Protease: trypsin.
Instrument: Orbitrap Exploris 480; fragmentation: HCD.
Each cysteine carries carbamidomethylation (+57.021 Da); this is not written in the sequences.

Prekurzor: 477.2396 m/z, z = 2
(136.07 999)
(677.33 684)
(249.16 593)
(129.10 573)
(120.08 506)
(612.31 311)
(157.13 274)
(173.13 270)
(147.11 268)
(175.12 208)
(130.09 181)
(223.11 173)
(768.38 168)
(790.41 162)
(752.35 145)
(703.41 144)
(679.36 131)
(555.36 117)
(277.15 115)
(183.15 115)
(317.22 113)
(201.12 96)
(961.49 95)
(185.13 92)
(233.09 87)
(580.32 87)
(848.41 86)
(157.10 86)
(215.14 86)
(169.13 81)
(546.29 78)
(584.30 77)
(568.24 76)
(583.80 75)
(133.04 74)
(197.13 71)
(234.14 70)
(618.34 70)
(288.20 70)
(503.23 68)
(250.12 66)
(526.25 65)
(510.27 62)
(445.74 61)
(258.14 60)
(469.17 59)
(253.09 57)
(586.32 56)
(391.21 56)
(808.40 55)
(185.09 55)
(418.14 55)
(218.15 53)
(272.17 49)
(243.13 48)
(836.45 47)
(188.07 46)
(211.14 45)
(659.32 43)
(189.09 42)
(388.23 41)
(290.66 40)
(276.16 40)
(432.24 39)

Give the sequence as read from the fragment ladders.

Neutral mass 952.465 Da (precursor m/z 477.2396, 2+).

y series, read from the C-terminus, starting from water plus a proton (19.018):
y1 147.11: +128.09 = K
y3 317.22: +170.11 = perhaps A + V, or G + L/I (order unknown)
y4 432.24: +115.02 = D
y5 546.29: +114.05 = N
y6 677.33: +131.04 = M
y7 790.41: +113.08 = L/I
From the last y ion to the whole peptide (MH+): 163.06 = Y

That gives YLMND[gap 170.11]K; these steps do not settle the rest. Each L may be isoleucine.

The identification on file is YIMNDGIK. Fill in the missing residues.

- GI: calculated 170.106, observed 170.11
The peptide's calculated mass is 952.469 Da.

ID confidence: almost certain
Annotated peaks:
y1-H2O 129.10
y1-NH3 130.09
imm. Y 136.07
y1 147.11
a2 249.16
b2 277.15
y3 317.22
int(MNDG) 418.14
y4 432.24
y5 546.29
y6-H2O 659.32
y6 677.33
y7 790.41